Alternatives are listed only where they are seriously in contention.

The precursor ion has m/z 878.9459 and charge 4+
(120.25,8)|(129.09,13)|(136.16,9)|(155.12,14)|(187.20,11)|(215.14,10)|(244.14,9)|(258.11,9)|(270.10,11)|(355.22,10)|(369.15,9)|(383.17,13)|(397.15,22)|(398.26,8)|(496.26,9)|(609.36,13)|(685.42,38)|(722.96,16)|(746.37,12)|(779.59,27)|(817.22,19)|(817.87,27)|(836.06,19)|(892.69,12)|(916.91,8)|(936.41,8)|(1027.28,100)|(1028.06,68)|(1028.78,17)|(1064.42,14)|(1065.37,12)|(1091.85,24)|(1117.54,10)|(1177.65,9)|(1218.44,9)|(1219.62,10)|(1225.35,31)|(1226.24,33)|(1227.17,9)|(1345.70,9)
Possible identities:
* ITFSGEGDQEPGLEPGDIIIVLDQKDHSVFTR (90%)
Formula: C155H242N40O53 | Theoretical neutral mass: 3511.7471 Da | Precursor error: +2.1 ppm | Share of listed intensity explained: 56% | Bond coverage: 12 of 31 | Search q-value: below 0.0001 | Organism: Xenopus laevis
Peak labels: 120.25 = Imm-F, 187.20 = a(2), 215.14 = b(2), 258.11 = y(2)-H2O, 609.36 = y(5), 685.42 = y(18) 3+, 722.96 = y(12) 2+, 746.37 = y(6), 779.59 = y(13) 2+ or b(15) 2+, 817.22 = y(22) 3+, 836.06 = y(14) 2+, 892.69 = y(15) 2+, 1027.28 = y(18) 2+, 1064.42 = b(10), 1065.37 = b(10) isotope, 1091.85 = y(19) 2+, 1117.54 = y(9), 1218.44 = b(12), 1225.35 = y(22) 2+, 1345.70 = y(11)

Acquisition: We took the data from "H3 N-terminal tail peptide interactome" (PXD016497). The sample material stems from Xenopus laevis. Sample details: material: egg extract; extract: biotinylated H3.3 N-terminal tail peptide pull-down, streptavidin beads. Proteins were subjected to digestion with trypsin. Spectra were acquired by HCD fragmentation; the instrument was Orbitrap Fusion. Fragment masses are of low resolution, good to about 0.5 m/z.